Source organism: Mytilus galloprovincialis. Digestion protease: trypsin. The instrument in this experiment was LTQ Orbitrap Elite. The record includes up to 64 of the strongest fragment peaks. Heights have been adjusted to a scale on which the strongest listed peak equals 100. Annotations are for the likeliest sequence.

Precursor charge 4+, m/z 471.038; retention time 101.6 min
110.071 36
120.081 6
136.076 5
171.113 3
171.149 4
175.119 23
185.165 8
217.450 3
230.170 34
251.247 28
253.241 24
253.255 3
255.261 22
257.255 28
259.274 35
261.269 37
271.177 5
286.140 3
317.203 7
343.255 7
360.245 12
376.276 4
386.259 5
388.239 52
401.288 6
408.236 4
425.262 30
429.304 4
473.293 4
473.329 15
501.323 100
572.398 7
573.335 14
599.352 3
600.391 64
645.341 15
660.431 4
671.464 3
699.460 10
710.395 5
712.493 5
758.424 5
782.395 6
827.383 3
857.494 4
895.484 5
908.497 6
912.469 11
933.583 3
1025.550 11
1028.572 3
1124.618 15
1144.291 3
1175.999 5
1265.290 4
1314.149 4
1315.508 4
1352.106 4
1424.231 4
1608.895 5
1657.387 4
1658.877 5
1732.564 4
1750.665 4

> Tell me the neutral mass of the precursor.
1880.123 Da, where the mass equals 4 times (m/z − 1.00728).

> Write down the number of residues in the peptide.
It contains 13 residues.

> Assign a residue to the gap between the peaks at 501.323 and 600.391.
Measured gap 99.068 versus residue mass 99.068: a match to valine (V).

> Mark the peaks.
y1 +R = 175.119 | y3 +HL = 425.262 | b1 +[TMT6plex]-S = 317.203 | b2 +A = 388.239 | b3 +L = 501.323 | b4 +V = 600.391 | b5 +V = 699.460 | y2-17 = 271.177 | y3-17 = 408.236 | a2 = 360.245 | a3 = 473.329 | a4 = 572.398 | a5 = 671.464 | IG internal = 171.113 | IGD internal = 286.140 | DK[TMT6plex] internal = 473.293 | GDK[TMT6plex]D internal = 645.341 | Imm-H = 110.071 | cleaved tag = 230.170

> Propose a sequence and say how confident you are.
[TMT6plex]-SALVVIGDK[TMT6plex]DHLR
Chance of being right: 0.99

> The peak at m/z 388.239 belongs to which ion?
Assignment for m/z 388.239: b2, i.e. the first 2 residues (SA), charge 1+.

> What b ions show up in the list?
b1, b2, b3, b4 and b5.